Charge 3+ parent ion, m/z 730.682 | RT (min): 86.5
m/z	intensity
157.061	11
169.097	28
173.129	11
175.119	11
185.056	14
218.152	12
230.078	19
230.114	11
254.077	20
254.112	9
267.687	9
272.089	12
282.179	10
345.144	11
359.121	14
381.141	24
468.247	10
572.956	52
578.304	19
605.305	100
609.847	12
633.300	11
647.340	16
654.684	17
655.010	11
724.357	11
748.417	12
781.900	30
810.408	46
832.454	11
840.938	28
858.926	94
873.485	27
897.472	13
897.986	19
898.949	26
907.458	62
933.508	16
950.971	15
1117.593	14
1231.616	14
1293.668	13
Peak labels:
* 175.119 = y1
* 185.056 = b2-H2O
* 272.089 = b3-H2O
* 359.121 = b4-H2O
* 647.340 = y10^2
* 724.357 = y12-H2O^2
* 781.900 = y13^2
* 810.408 = y14^2
* 858.926 = y15^2
* 898.949 = y16-NH3^2
* 907.458 = y16^2
* 950.971 = y17^2
* 1293.668 = y10
Candidate sequences:
1) DSSSPPGPGDLTEERTEFLR, 90%
PTMs: none; Chemical formula: C92H144N26O36; Calculated monoisotopic mass: 2189.0237 Da; Cleavages seen: 7 of 19; Organism: Mus musculus; Measured neutral mass: 2189.024 Da

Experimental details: The sample was obtained from Mus musculus. Proteins were digested with trypsin. Tandem mass spectra were obtained on Orbitrap Exploris 480 by means of HCD fragmentation.